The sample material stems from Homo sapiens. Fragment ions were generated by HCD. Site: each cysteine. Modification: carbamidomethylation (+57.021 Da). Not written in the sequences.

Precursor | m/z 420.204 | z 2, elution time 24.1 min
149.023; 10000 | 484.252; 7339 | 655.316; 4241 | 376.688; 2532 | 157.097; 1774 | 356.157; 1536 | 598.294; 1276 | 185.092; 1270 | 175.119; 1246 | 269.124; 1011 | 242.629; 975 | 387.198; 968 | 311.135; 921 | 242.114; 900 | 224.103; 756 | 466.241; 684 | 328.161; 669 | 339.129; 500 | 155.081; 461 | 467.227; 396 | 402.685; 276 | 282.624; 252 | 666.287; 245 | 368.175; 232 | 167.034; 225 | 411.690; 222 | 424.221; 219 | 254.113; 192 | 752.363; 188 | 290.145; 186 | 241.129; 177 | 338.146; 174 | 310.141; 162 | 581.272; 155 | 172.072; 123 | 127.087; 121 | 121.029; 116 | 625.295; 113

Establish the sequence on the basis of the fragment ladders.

Precursor m/z = 420.204, charge = 2+, neutral mass = 838.393 Da.

From the C-terminus, the y series, with water plus one proton (19.018) as its origin:
y1 175.119: +156.101 = R
y2 290.145: +115.026 = D
y3 387.198: +97.053 = P
y4 484.252: +97.054 = P
y5 598.294: +114.042 = N
y6 655.316: +57.022 = G
y7 752.363: +97.047 = P
Delta (MH+ - last y): 87.04 = S

b series | from N-terminus | start H+ (1.007):
b2 185.092: +184.085 = maybe P + S; order not shown
b3 242.114: +57.022 = G
b4 356.157: +114.043 = N

Peptide matched to the spectrum: SPGNPPDR, computed mass 838.393 Da.

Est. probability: 99%
Annotation:
mz,ion
127.09,PG-28 internal
155.08,PG internal
157.10,a2
172.07,GN internal
175.12,y1
185.09,b2
224.10,b3-18
242.11,b3
242.63,y4(2+)
269.12,PGN internal
290.15,y2
310.14,PPD internal
328.16,y6(2+)
338.15,b4-18
339.13,b4-17
356.16,b4
368.18,y7-17(2+)
376.69,y7(2+)
387.20,y3
411.69,p-17(2+)
466.24,y4-18
467.23,y4-17
484.25,y4
581.27,y5-17
598.29,y5
655.32,y6
752.36,y7